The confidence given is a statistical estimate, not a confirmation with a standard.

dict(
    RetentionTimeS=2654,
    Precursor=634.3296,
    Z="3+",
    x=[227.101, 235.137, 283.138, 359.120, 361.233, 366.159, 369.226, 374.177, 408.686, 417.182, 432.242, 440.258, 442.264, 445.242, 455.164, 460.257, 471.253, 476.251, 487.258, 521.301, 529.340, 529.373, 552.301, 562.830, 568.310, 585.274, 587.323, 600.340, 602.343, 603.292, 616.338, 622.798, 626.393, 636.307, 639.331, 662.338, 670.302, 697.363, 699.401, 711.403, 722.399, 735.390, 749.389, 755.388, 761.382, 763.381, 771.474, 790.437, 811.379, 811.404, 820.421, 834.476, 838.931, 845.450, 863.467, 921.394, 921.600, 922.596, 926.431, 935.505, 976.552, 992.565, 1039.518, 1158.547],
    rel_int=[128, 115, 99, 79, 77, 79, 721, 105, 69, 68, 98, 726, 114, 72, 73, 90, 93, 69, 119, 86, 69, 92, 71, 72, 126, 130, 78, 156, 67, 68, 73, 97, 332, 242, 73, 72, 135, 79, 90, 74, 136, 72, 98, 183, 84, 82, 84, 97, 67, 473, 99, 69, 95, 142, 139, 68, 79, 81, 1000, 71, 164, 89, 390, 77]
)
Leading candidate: VYLPEFLIDGGEQAPPR
ID confidence: 0.99
Alternative assignments: n/a
Mods: none
Monoisotopic mass: 1899.9731 Da
Explained intensity: 45%
Bonds covered: 9 of 16
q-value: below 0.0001
Protein match: histidine kinase (CCNA_03436, A0A0H3CBK8)
Position in protein: 127-143
Measured neutral mass: 1899.967 Da
Peaks accounted for: 369.23 y(3), 440.26 y(4), 568.31 y(5), 697.36 y(6), 811.40 y(8), 926.43 y(9), 1039.52 y(10), 763.38 y(14)^2, 749.39 b(6), 227.10 PE internal, 359.12 DGGE internal, 487.26 LPEF internal, 600.34 PEFLI internal

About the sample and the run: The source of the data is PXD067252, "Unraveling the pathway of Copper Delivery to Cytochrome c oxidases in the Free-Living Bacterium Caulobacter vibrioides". Derived from Caulobacter vibrioides NA1000. Experimental condition: strain: NA1000; material: whole cells. The proteins had been digested by trypsin. Acquisition was done on timsTOF Pro.